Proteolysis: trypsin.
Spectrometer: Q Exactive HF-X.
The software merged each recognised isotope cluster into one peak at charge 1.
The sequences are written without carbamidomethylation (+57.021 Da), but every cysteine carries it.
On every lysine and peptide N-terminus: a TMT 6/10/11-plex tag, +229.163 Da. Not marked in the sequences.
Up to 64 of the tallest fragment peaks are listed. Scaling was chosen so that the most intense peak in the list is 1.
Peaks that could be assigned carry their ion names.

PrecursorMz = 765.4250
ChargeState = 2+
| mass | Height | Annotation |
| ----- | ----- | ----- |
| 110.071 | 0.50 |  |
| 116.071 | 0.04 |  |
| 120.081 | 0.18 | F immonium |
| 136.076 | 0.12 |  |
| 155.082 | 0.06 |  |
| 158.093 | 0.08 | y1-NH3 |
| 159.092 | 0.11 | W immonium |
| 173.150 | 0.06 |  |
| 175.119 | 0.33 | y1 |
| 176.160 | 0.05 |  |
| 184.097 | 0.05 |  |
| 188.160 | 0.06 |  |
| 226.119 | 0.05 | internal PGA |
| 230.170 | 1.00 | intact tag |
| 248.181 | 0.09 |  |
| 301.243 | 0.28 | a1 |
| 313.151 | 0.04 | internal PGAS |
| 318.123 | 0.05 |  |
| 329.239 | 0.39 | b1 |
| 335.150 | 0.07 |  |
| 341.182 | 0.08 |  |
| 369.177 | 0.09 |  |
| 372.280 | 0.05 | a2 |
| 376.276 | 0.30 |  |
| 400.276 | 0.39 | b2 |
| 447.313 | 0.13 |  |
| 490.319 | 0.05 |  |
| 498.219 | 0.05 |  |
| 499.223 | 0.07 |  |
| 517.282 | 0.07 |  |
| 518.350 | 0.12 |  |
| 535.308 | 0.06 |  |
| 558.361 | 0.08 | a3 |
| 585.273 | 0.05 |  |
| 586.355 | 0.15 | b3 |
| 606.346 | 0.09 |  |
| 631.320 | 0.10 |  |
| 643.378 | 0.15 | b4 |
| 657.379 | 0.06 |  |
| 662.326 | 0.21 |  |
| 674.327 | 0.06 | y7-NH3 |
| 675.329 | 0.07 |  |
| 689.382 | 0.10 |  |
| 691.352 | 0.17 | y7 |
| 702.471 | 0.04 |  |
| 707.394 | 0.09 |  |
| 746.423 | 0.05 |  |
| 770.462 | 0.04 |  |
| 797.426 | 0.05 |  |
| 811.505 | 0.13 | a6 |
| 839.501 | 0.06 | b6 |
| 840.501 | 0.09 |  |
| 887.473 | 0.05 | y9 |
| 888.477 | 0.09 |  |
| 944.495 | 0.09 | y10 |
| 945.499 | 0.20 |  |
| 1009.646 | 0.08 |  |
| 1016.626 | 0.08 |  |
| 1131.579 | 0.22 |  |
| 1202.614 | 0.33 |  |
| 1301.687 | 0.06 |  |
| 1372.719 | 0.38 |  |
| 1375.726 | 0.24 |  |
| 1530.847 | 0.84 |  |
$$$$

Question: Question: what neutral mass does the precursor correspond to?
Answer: 1528.835 Da, calculated as (m/z − 1.00728) × 2.

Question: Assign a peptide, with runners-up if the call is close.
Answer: VAWGPVPGASGFR
Est. probability: 0.99

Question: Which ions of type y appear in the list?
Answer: y1, y7, y9 and y10.

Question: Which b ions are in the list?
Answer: b1, b2, b3, b4 and b6.